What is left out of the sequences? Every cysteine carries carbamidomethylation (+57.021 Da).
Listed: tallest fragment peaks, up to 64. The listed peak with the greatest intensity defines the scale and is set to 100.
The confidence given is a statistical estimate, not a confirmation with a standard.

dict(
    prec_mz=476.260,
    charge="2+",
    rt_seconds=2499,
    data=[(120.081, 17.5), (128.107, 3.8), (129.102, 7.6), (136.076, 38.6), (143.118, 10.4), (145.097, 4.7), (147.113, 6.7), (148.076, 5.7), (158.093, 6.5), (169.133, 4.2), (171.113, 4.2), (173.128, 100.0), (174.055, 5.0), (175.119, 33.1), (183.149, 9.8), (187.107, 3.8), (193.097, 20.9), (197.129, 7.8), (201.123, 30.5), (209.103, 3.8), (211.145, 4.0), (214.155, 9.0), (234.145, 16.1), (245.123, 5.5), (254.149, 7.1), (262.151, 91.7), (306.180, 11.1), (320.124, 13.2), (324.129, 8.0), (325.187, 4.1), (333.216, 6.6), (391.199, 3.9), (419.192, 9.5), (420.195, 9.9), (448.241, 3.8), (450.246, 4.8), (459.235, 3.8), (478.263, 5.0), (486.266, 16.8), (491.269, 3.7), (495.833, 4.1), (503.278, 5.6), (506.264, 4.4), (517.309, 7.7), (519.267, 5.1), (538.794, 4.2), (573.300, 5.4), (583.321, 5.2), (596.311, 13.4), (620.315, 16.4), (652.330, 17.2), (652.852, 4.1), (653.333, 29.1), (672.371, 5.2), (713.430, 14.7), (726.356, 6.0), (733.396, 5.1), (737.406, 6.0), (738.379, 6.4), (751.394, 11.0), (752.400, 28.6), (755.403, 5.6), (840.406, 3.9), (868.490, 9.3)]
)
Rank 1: SLVGFDVSK, probability 0.99
Monoisotopic mass: 950.5073 Da
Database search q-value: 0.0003
Fragment matches: y1 147.113, y2 234.145, y3 333.216, y4 448.241, y6 652.330, y7 751.394, b2 201.123, y1-H2O 129.102, a2 173.128, GFD internal 320.124, VGFD internal 419.192, imm F 120.081

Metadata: Digestion of the proteins employed trypsin. Instrument: Q Exactive Plus; fragmentation: HCD.